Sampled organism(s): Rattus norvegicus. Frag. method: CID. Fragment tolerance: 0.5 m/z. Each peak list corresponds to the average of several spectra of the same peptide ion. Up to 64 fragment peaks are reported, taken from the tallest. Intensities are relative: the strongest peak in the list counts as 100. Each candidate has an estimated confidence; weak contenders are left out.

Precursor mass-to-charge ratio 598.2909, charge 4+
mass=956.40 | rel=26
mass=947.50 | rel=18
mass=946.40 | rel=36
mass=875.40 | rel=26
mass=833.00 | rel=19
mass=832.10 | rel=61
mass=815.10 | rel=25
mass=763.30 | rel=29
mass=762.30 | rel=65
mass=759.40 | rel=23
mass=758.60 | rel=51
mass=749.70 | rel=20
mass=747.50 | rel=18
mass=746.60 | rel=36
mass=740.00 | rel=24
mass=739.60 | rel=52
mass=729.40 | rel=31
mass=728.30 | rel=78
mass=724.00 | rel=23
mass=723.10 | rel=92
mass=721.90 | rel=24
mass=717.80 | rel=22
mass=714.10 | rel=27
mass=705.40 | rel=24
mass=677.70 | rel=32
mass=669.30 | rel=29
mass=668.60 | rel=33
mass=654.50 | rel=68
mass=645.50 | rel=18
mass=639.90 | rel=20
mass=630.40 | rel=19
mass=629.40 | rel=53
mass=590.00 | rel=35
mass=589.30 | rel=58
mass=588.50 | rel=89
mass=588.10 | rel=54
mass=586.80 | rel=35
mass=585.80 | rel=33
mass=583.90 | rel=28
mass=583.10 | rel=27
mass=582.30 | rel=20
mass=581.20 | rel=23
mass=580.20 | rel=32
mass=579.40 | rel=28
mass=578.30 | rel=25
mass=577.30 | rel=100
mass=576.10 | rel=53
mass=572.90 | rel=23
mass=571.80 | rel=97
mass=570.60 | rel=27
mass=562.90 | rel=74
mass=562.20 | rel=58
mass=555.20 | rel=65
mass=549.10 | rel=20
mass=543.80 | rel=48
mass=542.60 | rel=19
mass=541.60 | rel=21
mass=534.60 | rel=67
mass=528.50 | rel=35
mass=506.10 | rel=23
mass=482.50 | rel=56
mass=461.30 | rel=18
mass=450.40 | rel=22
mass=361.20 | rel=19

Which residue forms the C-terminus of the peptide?
R (arginine).

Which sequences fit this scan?
RLDMLVFAHDHVGHGQSEGER, 99%

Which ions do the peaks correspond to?
361.20 (y3), 450.40 (y8 2+), 482.50 (y13 3+), 506.10 (y14 3+), 528.50 (y10 2+), 543.80 (b14 3+), 555.20 (y15 3+), 577.30 (y5), 578.30 (y5 13C), 629.40 (b5), 630.40 (b5 13C), 654.50 (y12 2+), 668.60 (b11 2+), 705.40 (y6), 717.80 (b12 2+), 723.10 (y13 2+), 728.30 (b6), 729.40 (b6 13C), 746.60 (b13 2+), 758.60 (y14 2+), 762.30 (y7), 763.30 (y7 13C), 815.10 (b14 2+), 832.10 (y15 2+), 875.40 (b7), 946.40 (b8), 947.50 (b8 13C), 956.40 (y9)

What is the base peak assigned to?
At m/z 577.30: y5, corresponding to the last 5 residues (SEGER), charge 1+.

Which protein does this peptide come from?
Monoglyceride lipase (Mgll, Q8R431), residues 67 to 87.

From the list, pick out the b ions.
b5, b6, b7, b8, b11, b12, b13 and b14.